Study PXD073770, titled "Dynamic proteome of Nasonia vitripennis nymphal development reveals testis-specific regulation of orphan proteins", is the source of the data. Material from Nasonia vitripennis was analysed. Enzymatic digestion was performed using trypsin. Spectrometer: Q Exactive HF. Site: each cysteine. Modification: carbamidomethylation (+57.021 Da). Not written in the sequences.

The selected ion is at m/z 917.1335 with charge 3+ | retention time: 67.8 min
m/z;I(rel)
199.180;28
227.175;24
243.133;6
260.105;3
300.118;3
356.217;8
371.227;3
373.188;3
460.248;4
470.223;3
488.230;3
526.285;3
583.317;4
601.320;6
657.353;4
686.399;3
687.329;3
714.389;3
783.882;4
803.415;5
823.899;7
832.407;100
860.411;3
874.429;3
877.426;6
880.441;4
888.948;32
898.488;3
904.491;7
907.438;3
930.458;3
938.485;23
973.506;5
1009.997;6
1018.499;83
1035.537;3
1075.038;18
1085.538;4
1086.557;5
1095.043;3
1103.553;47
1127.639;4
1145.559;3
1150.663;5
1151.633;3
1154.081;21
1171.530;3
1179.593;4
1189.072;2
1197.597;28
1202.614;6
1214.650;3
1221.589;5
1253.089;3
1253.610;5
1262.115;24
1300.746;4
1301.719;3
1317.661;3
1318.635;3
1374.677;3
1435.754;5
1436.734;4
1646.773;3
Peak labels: 877.426: y7 | 783.882: y14 2+ | 832.407: y15 2+ | 888.948: y16 2+ | 938.485: y17 2+ | 1018.499: y18 2+ | 1075.038: y19 2+ | 1103.553: y20 2+ | 1154.081: y21 2+ | 1197.597: y22 2+ | 1262.115: y23 2+ | 227.175: b2 | 356.217: b3 | 601.320: b6 | 874.429: b8 | 973.506: b9 | 860.411: y7-NH3 | 1646.773: y15-NH3 | 823.899: y15-NH3 2+ | 880.441: y16-NH3 2+ | 1009.997: y18-NH3 2+ | 1095.043: y20-NH3 2+ | 1145.559: y21-NH3 2+ | 1189.072: y22-NH3 2+ | 1253.610: y23-NH3 2+ | 526.285: b5-H2O | 199.180: a2 | 243.133: internal LE | 260.105: internal CV | 373.188: internal ICV
Interpretation: LLESTGICVIPGSGFGQRPGTYHFR
Confidence in the match: 99%
Molecular formula: C123H189N35O35S; Matched intensity: 80%; Protein match: alanine transaminase (A0A7M7GC84); Measured neutral mass: 2748.379 Da